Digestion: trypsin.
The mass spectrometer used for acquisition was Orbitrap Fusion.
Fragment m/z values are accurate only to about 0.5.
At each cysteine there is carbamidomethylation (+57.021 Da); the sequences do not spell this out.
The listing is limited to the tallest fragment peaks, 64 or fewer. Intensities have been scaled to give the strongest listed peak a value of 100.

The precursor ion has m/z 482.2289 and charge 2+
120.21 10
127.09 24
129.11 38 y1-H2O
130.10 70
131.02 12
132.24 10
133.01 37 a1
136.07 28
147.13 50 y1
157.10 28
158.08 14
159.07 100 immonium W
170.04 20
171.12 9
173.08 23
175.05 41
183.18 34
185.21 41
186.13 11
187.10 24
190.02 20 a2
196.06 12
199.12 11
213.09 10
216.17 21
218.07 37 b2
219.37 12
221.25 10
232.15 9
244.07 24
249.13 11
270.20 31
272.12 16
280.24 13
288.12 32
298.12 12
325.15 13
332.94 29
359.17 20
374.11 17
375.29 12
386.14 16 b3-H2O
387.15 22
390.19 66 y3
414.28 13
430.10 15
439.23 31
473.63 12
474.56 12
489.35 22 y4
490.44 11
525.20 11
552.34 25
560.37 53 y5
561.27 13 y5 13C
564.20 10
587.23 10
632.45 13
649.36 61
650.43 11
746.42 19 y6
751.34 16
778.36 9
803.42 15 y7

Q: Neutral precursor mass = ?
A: Subtract 1.00728 from the m/z and multiply the result by 2: 962.443 Da.

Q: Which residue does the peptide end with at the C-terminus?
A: The residue is lysine (K).

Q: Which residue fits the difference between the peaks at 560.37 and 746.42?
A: The interval measures 186.05 and matches tryptophan (W), residue mass 186.08.

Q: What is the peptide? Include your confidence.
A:
1) CGWAVGWK 99%

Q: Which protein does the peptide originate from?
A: Aminomethyltransferase (gcvT, I7GD70), residues 255 to 262.

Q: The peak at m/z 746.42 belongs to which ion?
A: m/z 746.42 is y6: the last 6 residues (WAVGWK), charge 1+.